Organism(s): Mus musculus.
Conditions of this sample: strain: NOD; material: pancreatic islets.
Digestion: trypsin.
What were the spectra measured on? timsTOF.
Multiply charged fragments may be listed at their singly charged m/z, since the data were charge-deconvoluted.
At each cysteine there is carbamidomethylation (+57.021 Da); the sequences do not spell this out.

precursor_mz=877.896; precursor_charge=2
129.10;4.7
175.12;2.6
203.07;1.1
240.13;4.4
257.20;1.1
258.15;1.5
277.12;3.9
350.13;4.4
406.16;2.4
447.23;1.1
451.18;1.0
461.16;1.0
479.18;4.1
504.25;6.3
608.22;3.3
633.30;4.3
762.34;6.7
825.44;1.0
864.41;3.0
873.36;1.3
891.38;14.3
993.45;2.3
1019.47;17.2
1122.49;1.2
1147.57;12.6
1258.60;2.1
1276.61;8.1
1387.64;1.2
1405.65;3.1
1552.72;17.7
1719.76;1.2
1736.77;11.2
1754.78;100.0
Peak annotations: 175.12: y1, 203.07: b2, 240.13: internal EK-H2O, 257.20: internal KK, 258.15: internal EK, 277.12: internal FE, 350.13: b3, 406.16: internal FEE, 447.23: y4, 451.18: a4, 461.16: b4-H2O, 479.18: b4, 504.25: y5, 608.22: b5, 633.30: y6, 762.34: y7, 864.41: b7, 873.36: y8-H2O, 891.38: y8, 993.45: b8, 1019.47: y9, 1122.49: b9, 1147.57: y10, 1258.60: y11-H2O, 1276.61: y11, 1387.64: y12-H2O, 1405.65: y12, 1552.72: y13, 1754.78: precursor
Sequence: SDFEEKKEEEGSANR
Posterior probability: 99%
Not ruled out: nothing close
Calculated mass: 1753.7755 Da; Matched intensity: 93%; Backbone bonds with an ion: 11 of 14; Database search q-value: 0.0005; Taxon: Mus musculus; Order not fixed by the main ion series: S1-D2, S12-N14